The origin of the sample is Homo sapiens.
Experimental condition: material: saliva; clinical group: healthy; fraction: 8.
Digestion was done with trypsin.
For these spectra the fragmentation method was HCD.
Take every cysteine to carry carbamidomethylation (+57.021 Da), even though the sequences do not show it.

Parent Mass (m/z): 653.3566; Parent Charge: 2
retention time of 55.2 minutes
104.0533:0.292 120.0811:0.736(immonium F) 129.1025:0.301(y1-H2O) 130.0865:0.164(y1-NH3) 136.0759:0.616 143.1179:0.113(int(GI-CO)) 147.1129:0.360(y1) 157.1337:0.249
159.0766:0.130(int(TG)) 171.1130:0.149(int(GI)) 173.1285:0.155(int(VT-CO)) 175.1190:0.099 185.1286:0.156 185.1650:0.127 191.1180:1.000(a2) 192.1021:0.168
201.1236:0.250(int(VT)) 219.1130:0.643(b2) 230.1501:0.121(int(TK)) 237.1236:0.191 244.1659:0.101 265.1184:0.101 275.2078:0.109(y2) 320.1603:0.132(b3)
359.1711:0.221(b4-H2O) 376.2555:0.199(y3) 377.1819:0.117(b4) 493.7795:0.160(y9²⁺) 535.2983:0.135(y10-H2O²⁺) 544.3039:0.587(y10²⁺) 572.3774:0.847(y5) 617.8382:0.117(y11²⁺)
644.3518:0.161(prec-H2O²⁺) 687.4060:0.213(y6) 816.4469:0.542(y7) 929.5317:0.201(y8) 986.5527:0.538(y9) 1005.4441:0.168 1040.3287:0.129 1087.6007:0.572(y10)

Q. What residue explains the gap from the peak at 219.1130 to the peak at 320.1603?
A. Difference 101.0473, in line with threonine (T) (residue mass 101.0477).

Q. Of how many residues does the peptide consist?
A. It contains 12 residues.

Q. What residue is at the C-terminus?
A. Lysine [K].

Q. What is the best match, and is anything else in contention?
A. AFTGIEDPVTKK (99%)